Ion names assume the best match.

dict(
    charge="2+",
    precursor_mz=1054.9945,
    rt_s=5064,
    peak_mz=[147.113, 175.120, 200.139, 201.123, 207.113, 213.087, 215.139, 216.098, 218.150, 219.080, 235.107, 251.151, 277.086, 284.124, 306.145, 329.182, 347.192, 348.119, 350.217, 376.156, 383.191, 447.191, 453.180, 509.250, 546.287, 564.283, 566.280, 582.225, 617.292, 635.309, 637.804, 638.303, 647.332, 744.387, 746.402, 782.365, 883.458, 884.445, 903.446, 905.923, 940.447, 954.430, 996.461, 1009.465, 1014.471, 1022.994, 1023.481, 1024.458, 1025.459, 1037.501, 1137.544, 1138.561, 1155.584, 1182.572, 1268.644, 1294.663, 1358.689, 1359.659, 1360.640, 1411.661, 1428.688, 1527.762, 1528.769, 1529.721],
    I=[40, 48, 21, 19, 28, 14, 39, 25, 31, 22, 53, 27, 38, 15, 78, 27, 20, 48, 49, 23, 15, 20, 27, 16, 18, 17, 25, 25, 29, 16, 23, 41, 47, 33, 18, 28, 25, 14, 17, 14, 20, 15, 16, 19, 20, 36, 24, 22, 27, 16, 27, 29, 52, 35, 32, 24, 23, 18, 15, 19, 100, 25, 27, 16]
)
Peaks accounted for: 147.113 -> y1 | 218.150 -> y2 | 347.192 -> y3 | 546.287 -> y5 | 647.332 -> y6 | 746.402 -> y7 | 883.458 -> y8 | 1155.584 -> y11 | 1268.644 -> y12 | 1428.688 -> y13 | 1527.762 -> y14 | 235.107 -> b2 | 306.145 -> b3 | 453.180 -> b4 | 582.225 -> b5 | 782.365 -> b14^2+ | 200.139 -> y2-18 | 201.123 -> y2-17 | 329.182 -> y3-18 | 1037.501 -> y10-17 | 1137.544 -> y11-18 | 1138.561 -> y11-17 | 1411.661 -> y13-17 | 617.292 -> b6-64 | 207.113 -> a2 | 1022.994 -> precursor-64^2+ | 215.139 -> int. LT | 219.080 -> int. AM[Oxidation] | 277.086 -> int. M[Oxidation]E | 348.119 -> int. AM[Oxidation]E | 376.156 -> int. M[Oxidation]EV | 447.191 -> int. AM[Oxidation]EV | 1528.769 -> y14 iso1
Top hit: SFAM[Oxidation]EVC[Carbamidomethyl]LTGNHVTAQEAK [99%]
PTMs: oxidation on M4 and carbamidomethylation on C7
Theoretical neutral mass: 2107.9667 Da
Error: +3.7 ppm
Bonds covered: 14 of 18
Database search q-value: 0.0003
From protein: Probable enoyl-CoA hydratase, mitochondrial (ech-6, P34559)
Protein positions: 184-202
Observed mass: 2107.974 Da
Stretches of unproven order: S1-F2, T9-N11, A15-Q16

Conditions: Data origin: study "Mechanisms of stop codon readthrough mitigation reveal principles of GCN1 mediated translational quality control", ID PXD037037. The study covers Caenorhabditis elegans and Homo sapiens. Protein digestion was performed with trypsin. Fragmentation was carried out by HCD, with Q Exactive HF as the instrument.